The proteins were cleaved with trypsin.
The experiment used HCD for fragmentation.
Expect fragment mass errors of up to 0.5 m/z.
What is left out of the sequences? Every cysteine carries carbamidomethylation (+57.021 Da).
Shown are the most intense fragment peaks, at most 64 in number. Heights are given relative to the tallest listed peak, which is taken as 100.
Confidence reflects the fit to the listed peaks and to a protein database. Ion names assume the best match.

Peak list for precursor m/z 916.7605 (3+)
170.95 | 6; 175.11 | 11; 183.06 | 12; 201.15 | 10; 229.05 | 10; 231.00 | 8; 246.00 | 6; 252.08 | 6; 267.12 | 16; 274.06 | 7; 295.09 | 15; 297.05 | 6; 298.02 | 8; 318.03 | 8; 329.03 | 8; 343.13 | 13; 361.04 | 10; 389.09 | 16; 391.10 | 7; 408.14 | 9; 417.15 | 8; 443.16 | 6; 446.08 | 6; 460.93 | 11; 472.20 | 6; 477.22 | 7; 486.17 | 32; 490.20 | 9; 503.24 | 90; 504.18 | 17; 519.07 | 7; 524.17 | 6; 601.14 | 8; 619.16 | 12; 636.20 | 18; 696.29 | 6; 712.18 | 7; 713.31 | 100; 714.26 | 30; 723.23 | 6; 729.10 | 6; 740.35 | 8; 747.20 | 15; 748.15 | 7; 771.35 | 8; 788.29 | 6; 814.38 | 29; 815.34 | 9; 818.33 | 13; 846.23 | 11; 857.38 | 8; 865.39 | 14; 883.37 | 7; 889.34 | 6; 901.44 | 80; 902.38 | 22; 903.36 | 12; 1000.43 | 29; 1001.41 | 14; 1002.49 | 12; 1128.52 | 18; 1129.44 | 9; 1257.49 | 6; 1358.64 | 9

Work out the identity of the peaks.
m/z 175.11: y1
m/z 252.08: y4++
m/z 267.12: a2
m/z 295.09: b2
m/z 318.03: y2-NH3
m/z 389.09: y3-NH3
m/z 408.14: b3
m/z 486.17: y4-NH3
m/z 503.24: y4
m/z 504.18: y4 M+1
m/z 713.31: y6
m/z 714.26: y6 M+1
m/z 740.35: a6
m/z 814.38: y7
m/z 815.34: y7 M+1
m/z 883.37: y8-H2O
m/z 901.44: y8
m/z 902.38: y8 M+1
m/z 1000.43: y9
m/z 1001.41: y9 M+1
m/z 1128.52: y10
m/z 1129.44: y10 M+1
m/z 1257.49: y11
m/z 1358.64: y12

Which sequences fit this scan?
* FFLCSLYAPMCTEQVSTPIPACR (0.99)

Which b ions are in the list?
b2 and b3.